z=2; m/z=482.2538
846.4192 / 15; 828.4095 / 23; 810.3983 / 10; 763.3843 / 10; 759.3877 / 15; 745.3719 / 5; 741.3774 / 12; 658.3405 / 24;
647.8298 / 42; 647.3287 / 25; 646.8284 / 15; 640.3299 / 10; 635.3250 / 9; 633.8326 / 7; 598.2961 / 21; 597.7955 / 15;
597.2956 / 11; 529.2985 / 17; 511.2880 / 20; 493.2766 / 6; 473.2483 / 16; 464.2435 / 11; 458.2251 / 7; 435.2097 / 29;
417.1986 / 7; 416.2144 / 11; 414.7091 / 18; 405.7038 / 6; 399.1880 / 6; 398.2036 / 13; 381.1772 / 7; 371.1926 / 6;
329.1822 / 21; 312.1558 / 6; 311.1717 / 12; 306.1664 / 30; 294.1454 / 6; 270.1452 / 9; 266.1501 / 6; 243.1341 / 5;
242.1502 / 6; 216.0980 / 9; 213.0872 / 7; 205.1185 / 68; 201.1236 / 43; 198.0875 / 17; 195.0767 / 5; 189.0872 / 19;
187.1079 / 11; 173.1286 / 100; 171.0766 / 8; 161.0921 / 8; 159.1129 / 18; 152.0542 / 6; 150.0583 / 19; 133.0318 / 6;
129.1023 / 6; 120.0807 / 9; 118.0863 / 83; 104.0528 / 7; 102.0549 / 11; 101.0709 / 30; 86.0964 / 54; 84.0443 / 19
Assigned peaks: 118.0863 = y1; 205.1185 = y2; 306.1664 = y3; 435.2097 = y4; 635.3250 = y6; 763.3843 = y7; 201.1236 = b2; 329.1822 = b3; 416.2144 = b4; 529.2985 = b5; 658.3405 = b6; 759.3877 = b7; 846.4192 = b8; 187.1079 = y2-H2O; 417.1986 = y4-H2O; 745.3719 = y7-H2O; 311.1717 = b3-H2O; 312.1558 = b3-NH3; 398.2036 = b4-H2O; 399.1880 = b4-NH3; 511.2880 = b5-H2O; 640.3299 = b6-H2O; 741.3774 = b7-H2O; 828.4095 = b8-H2O; 173.1286 = a2; 473.2483 = parent-H2O++; 161.0921 = int(TS-CO); 171.0766 = int(TS-H2O); 189.0872 = int(TS); 198.0875 = int(QS-H2O); 216.0980 = int(QS); 242.1502 = int(LQ); 243.1341 = int(LE); 458.2251 = int(QSLE); 84.0443 = imm E-H2O; 86.0964 = imm L/I; 101.0709 = imm Q; 102.0549 = imm E
Top candidate: SLQSLETSV
Probability correct: 99%
Formula: C40H70N10O17
Calculated mass: 962.4920 Da
Precursor error: +1.0 ppm
From protein: Plasma membrane calcium-transporting ATPase 4 (ATP2B4, P23634)
Position in protein: 1233-1241

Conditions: The sample material stems from Homo sapiens. The peptides went into the measurement without being digested by a protease. Instrument: Orbitrap Fusion; fragmentation: HCD.